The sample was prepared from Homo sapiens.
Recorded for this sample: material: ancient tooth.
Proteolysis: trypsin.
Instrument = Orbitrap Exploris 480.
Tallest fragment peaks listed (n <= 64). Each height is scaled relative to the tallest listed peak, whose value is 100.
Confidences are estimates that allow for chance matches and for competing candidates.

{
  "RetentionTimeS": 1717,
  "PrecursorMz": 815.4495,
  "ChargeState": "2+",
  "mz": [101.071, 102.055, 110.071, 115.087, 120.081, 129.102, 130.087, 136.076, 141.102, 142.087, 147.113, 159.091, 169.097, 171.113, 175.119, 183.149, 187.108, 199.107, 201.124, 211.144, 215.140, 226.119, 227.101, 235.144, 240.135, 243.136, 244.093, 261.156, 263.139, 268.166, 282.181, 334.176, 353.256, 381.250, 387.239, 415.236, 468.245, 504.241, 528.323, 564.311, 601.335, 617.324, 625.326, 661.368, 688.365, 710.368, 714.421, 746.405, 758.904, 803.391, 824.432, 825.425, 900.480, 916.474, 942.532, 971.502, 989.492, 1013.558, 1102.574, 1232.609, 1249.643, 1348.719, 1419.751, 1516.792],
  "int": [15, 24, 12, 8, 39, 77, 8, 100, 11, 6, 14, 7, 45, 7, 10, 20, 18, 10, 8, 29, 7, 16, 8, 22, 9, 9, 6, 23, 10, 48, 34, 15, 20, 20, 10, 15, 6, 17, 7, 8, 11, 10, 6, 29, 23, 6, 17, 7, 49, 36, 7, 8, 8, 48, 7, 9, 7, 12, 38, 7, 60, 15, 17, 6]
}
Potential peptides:
1. IPAVFK(+58.01)IDALNENK, probability 0.75
Precursor neutral mass: 1628.884 Da
Assignments: 102.055 immonium E | 120.081 immonium F | 129.102 y1-H2O | 130.087 y1-NH3 | 141.102 PA-CO internal | 147.113 y1 | 169.097 PA internal | 171.113 AV internal | 183.149 a2 | 211.144 b2 | 244.093 NE internal | 261.156 y2 | 268.166 PAV internal | 282.181 b3 | 334.176 FK(+58.01) internal | 353.256 a4 | 381.250 b4 | 415.236 PAVF internal | 504.241 y4 | 528.323 b5 | 601.335 PAVFK(+58.01) internal | 617.324 y5 | 625.326 y10^2 | 688.365 y6 | 714.421 b6 | 758.904 y13^2 | 803.391 y7 | 916.474 y8 | 942.532 b8 | 1013.558 b9 | 1102.574 y9 | 1232.609 y10-NH3 | 1249.643 y10 | 1348.719 y11 | 1419.751 y12 | 1516.792 y13